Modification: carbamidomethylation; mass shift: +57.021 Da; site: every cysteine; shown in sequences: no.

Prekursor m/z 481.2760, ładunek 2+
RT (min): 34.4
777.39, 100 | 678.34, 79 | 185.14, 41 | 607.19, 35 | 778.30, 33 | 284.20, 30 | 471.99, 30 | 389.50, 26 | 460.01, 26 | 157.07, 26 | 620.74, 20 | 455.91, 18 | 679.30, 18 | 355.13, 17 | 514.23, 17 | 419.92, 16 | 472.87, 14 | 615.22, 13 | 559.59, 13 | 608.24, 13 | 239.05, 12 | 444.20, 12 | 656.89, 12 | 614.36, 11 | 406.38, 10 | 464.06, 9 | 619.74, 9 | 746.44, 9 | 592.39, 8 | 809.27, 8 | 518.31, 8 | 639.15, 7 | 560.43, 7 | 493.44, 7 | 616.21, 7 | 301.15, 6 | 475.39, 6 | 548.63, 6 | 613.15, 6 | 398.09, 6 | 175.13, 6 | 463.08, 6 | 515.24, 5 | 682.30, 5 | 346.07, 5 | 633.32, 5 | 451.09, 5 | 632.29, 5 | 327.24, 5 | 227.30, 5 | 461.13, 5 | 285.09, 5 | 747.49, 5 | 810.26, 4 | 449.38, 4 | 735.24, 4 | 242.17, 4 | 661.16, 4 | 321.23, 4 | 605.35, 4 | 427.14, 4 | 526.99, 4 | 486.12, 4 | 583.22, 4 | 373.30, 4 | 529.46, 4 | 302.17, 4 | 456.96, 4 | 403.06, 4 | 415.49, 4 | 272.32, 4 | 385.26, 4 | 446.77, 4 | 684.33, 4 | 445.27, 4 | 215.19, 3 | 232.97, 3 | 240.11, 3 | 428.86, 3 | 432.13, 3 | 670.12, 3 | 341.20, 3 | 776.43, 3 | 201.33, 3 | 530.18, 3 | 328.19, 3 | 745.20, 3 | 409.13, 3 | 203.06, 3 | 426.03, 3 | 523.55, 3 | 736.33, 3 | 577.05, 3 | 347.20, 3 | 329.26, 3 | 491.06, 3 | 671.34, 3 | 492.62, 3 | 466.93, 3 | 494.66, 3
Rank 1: ALVAYYQK[Label:13C(6)] [99%]
Formula: C40[13C]6H70N10O12
Precursor error: -0.2 ppm
Matched intensity: 42%
Backbone bonds with an ion: 4 of 7
Protein's organism: Mus musculus
Neutral mass: 960.537 Da
Order not shown by the fragments: A1-L2, Y6-K8
Fragment assignments:
a2	157.07
b2	185.14
b3	284.20
b4	355.13
y3	444.20
y3 iso1	445.27
b5	518.31
y4	607.19
y4 iso1	608.24
y5	678.34
y5 iso1	679.30
y6	777.39
y6 iso1	778.30

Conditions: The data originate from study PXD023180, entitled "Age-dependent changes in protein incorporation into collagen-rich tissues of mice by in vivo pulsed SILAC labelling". Species: Mus musculus. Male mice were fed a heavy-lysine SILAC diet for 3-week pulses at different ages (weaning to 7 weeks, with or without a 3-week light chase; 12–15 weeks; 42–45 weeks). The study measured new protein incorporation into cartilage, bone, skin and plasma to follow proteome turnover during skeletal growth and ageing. Recorded for this sample: treatment: pulsed SILAC heavy lysine diet. Proteins were proteolysed with trypsin. How were the ions fragmented? By CID. Fragment masses are of low resolution, good to about 0.5 m/z.